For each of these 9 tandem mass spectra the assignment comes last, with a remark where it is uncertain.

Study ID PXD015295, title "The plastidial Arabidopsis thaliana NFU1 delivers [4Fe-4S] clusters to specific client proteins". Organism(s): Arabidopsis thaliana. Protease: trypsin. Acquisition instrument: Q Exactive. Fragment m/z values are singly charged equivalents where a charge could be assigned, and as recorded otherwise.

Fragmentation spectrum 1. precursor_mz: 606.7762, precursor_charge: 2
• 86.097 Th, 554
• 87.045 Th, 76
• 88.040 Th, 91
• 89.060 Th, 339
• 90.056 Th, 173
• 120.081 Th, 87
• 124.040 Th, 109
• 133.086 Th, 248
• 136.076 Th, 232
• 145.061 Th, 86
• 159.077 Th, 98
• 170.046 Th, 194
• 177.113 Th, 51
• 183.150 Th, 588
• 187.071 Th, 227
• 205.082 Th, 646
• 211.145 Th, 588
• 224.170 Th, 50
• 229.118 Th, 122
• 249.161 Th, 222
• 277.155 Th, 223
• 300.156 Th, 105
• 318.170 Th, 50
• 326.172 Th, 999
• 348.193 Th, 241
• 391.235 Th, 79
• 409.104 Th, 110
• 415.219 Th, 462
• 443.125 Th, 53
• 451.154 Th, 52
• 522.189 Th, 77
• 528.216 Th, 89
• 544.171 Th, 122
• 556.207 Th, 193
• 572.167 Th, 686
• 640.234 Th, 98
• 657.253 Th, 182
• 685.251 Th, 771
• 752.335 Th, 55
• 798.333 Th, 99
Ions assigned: 90.056: y1 +A | 205.082: y2 +D | 318.170: y3 +L | 415.219: y4 +P | 277.155: b2 +IY | 348.193: b3 +A | 556.207: b5 +C[+47.9847]G | 685.251: b6 +E | 798.333: b7 +L | 187.071: y2-H2O | 300.156: y3-H2O | 249.161: a2 | 528.216: a5 | 657.253: a6 | 183.150: internal LP-CO | 211.145: internal LP | 229.118: internal LD | 326.172: internal PLD | 409.104: internal AC[+47.9847]GE | 443.125: internal YAC[+47.9847]G | 86.097: Imm-L/I | 88.040: Imm-D | 136.076: Imm-Y
Possible identities:
1. IYAC[+47.9847]GELPLDA, 85%

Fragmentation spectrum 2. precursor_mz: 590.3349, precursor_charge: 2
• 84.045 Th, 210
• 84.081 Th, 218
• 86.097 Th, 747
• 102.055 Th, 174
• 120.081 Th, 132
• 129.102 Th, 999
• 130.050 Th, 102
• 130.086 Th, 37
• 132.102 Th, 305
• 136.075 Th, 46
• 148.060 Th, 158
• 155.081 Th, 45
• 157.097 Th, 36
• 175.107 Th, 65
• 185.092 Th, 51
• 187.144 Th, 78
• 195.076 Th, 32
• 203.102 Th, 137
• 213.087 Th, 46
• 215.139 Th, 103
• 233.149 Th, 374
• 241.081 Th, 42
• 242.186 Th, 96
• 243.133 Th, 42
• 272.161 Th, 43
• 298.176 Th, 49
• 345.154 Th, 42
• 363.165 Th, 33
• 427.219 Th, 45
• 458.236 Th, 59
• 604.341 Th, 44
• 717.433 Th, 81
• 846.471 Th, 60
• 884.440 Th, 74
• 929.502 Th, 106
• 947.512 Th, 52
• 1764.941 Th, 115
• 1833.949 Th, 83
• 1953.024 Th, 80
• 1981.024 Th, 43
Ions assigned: 132.102: y1 +L | 233.149: y2 +T | 242.186: b2 +IK | 604.341: b5 +FNT | 717.433: b6 +L | 846.471: b7 +E | 947.512: b8 +T | 215.139: y2-H2O | 929.502: b8-H2O | 345.154: internal FNT-H2O | 363.165: internal FNT | 84.045: Imm-E-H2O | 84.081: Imm-K-NH3 | 86.097: Imm-L/I | 102.055: Imm-E | 120.081: Imm-F
Possible identities:
1. IKFNTLETTL, 98%

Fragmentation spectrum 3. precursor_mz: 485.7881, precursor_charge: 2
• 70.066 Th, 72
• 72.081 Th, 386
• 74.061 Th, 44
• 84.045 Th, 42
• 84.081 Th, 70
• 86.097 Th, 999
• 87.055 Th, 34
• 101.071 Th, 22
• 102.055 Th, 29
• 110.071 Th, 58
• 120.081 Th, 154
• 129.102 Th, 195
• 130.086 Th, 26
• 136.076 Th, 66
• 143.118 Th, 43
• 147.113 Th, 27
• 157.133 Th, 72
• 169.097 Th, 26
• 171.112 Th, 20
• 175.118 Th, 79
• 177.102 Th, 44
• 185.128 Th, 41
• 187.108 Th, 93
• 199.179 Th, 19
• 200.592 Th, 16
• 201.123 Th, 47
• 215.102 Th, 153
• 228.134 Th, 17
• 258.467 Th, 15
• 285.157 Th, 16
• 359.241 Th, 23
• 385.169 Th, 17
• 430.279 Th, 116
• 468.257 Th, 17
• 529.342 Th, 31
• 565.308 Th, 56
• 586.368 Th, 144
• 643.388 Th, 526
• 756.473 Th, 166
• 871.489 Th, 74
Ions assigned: 175.118: y1 +R | 359.241: y3 +IA | 430.279: y4 +A | 529.342: y5 +V | 586.368: y6 +G | 643.388: y7 +G | 756.473: y8 +I | 871.489: y9 +D | 215.102: b2 +VD | 187.108: a2 | 143.118: internal IG-CO | 157.133: internal AI-CO | 171.112: internal IG | 185.128: internal AI | 228.134: internal IGG | 285.157: internal GGVA | 72.081: Imm-V | 86.097: Imm-L/I
Possible identities:
1. VDIGGVAIAR, 99%

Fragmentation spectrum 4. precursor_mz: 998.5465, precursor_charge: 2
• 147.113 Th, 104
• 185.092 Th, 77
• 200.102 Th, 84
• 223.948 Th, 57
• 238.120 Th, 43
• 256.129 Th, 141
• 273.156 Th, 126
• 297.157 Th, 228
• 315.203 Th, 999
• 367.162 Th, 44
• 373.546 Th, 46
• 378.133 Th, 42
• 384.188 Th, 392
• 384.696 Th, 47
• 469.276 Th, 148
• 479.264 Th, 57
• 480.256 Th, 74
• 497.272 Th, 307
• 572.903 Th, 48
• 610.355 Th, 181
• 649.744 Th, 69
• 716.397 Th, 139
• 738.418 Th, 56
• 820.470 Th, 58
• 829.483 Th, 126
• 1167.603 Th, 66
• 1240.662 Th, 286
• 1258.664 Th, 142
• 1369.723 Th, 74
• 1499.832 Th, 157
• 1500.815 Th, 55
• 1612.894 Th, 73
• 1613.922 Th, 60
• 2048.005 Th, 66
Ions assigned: 147.113: y1 +K | 315.203: y3 +PA | 716.397: y7 | 829.483: y8 +L | 1258.664: y11 +W[+15.9949]QV | 1499.832: y13 +LQ | 1612.894: y14 +I | 185.092: b2 +SP | 256.129: b3 +A | 384.188: b4 +Q | 497.272: b5 +I | 610.355: b6 +L | 738.418: b7 +Q | 1167.603: b10 +W[+15.9949]QV | 1240.662: y11-H2O | 1369.723: y12-NH3 | 238.120: b3-H2O | 367.162: b4-NH3 | 479.264: b5-H2O | 469.276: a5 | 200.102: internal AQ | 297.157: internal PAQ
Possible identities:
1. SPAQILQW[+15.9949]QVLSNTVPAK, 70%

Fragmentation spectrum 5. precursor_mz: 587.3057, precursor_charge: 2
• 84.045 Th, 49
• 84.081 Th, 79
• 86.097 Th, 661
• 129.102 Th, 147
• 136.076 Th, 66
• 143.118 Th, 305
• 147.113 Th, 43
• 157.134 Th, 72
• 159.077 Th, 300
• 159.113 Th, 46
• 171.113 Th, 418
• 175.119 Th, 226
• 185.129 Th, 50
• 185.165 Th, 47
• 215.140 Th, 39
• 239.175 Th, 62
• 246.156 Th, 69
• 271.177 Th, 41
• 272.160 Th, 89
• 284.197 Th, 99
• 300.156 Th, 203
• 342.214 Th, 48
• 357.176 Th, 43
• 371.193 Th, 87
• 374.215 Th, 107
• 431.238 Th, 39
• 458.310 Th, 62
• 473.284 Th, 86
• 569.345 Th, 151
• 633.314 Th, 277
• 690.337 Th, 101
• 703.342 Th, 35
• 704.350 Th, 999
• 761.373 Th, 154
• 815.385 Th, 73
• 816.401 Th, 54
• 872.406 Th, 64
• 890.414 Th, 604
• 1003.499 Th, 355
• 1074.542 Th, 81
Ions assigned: 175.119: y1 +R | 246.156: y2 +A | 374.215: y3 +Q | 473.284: y4 +V | 633.314: y5 +C[+57.0215] | 704.350: y6 +A | 890.414: y7 +E[+57.0215] | 1003.499: y8 +L | 1074.542: y9 +A | 171.113: b2 +VA | 284.197: b3 +L | 872.406: y7-H2O | 143.118: a2 | 157.134: internal AL-CO | 185.129: internal AL | 272.160: internal LE[+57.0215]-CO | 300.156: internal LE[+57.0215] | 371.193: internal ALE[+57.0215] | 84.045: Imm-Q-NH3 | 86.097: Imm-L/I
Possible identities:
1. VALE[+57.0215]AC[+57.0215]VQAR, 75%

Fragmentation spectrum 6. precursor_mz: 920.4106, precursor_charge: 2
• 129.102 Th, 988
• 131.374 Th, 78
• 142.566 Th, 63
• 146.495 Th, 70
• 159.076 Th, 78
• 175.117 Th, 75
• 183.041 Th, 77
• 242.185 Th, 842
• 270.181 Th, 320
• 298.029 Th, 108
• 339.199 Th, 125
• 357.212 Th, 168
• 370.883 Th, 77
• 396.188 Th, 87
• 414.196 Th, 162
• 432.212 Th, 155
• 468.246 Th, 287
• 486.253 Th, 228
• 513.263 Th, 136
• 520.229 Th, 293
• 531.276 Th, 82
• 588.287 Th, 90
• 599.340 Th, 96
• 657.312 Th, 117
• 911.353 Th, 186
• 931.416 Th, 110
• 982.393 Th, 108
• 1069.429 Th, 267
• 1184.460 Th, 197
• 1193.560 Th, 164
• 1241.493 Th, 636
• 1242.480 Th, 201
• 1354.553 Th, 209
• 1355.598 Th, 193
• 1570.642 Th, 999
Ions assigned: 175.117: y1 +R | 520.229: y4 +QC[+57.0215]G | 911.353: y7 +FED | 982.393: y8 +A | 1069.429: y9 +S | 1184.460: y10 +D | 1241.493: y11 +G | 1354.553: y12 +L | 1570.642: y14 +SE | 270.181: b2 +[+57.0215]-VI | 357.212: b3 +S | 486.253: b4 +E | 599.340: b5 +L | 339.199: b3-H2O | 468.246: b4-H2O | 129.102: a1 | 242.185: a2 | 159.076: internal SA
Possible identities:
1. [+57.0215]-VISELGDSAFEDQC[+57.0215]GR, 65%

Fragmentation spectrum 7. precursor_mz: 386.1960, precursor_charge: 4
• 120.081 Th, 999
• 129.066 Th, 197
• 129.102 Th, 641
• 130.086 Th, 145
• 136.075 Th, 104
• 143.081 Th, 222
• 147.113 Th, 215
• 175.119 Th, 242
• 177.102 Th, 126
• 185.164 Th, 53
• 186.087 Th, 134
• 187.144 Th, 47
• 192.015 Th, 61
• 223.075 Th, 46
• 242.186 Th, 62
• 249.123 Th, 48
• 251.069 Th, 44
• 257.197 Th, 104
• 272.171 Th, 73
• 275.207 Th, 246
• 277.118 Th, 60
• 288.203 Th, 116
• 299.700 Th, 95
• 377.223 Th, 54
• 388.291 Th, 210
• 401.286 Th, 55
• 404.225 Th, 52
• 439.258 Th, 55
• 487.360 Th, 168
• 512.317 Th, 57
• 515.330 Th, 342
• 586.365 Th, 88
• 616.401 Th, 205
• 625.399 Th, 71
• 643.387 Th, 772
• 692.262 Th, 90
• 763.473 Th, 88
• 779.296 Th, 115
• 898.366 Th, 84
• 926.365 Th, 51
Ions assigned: 147.113: y1 +K | 275.207: y2 +K | 388.291: y3 +I | 487.360: y4 +V | 616.401: y5 +E | 763.473: y6 +F | 439.258: y8++ +GG | 251.069: b2 +SM[+31.9898] | 779.296: b7 | 926.365: b8 +F | 129.102: y1-H2O | 130.086: y1-NH3 | 257.197: y2-H2O | 299.700: y5-H2O++ | 223.075: a2 | 898.366: a8 | 242.186: internal IK | 249.123: internal FE-CO | 277.118: internal FE | 120.081: Imm-F
Possible identities:
1. SM[+31.9898]REEGGFEVIKK, 85%

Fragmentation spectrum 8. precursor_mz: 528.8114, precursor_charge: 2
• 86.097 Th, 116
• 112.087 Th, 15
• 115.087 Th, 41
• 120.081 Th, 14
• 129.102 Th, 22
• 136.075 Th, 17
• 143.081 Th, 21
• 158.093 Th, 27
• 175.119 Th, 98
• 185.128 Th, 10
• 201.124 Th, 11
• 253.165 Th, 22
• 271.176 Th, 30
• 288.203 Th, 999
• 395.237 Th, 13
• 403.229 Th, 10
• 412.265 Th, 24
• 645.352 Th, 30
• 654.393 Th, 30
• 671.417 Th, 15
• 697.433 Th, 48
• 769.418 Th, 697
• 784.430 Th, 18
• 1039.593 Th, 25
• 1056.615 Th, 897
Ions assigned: 175.119: y1 +R | 288.203: y2 +L | 403.229: y3 +D | 645.352: y5 +LE | 143.081: b2 +AA | 412.265: b4 +LR | 654.393: b6 +LE | 769.418: b7 +D | 158.093: y1-NH3 | 271.176: y2-NH3 | 784.430: y6-NH3 | 395.237: b4-NH3 | 115.087: a2 | 1056.615: parent | 185.128: internal AL | 86.097: Imm-L/I | 112.087: Imm-R-NH3
Possible identities:
1. AALRLEDLR, 99%

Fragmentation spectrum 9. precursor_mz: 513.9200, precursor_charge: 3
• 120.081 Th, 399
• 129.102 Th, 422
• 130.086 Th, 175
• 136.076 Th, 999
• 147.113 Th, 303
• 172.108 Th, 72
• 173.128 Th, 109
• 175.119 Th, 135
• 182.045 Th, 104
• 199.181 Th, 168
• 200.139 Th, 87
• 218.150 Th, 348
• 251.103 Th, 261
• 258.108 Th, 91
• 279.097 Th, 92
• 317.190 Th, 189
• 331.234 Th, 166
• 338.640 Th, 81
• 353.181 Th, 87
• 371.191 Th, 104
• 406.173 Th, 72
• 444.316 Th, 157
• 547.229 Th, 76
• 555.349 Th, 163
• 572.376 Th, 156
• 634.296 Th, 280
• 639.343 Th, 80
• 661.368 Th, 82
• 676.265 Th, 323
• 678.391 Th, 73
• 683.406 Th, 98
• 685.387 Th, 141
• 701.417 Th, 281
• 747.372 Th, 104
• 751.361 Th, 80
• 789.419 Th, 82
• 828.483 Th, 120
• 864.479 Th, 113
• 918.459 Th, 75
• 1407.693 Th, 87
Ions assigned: 147.113: y1 +K | 218.150: y2 +A | 331.234: y3 +I | 444.316: y4 +L | 572.376: y5 +Q | 701.417: y6 +E | 864.479: y7 +Y | 639.343: y10++ +RQE | 547.229: b4 | 676.265: b5 +E | 338.640: b5++ | 129.102: y1-H2O | 130.086: y1-NH3 | 200.139: y2-H2O | 555.349: y5-NH3 | 683.406: y6-H2O | 1407.693: y11-NH3 | 258.108: internal QE | 353.181: internal EQL-H2O | 371.191: internal EQL | 136.076: Imm-Y
Possible identities:
1. DM[+15.9949]RQEYEQLIAK, 99%